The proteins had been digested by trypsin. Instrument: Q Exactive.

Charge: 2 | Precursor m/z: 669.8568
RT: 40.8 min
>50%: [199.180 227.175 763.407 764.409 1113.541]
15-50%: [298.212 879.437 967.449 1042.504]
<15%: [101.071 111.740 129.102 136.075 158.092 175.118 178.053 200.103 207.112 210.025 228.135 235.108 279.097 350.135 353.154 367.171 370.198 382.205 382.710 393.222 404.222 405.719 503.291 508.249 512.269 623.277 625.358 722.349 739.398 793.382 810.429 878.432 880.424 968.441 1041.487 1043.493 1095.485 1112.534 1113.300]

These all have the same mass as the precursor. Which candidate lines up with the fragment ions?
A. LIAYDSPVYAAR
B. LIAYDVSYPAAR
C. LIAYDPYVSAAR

Option C, LIAYDPYVSAAR. b and y ions matched in the spectrum: 8 for A, 8 for B and 10 for C.

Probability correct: 99%
Fragment annotation:
175.118  y1
404.222  y4
503.291  y5
763.407  y7
382.205  y7++
878.432  y8
1041.487  y9
1112.534  y10
227.175  b2
298.212  b3
158.092  y1-NH3
199.180  a2
207.112  AY-CO internal
235.108  AY internal
279.097  YD internal
350.135  AYD internal
136.075  immonium Y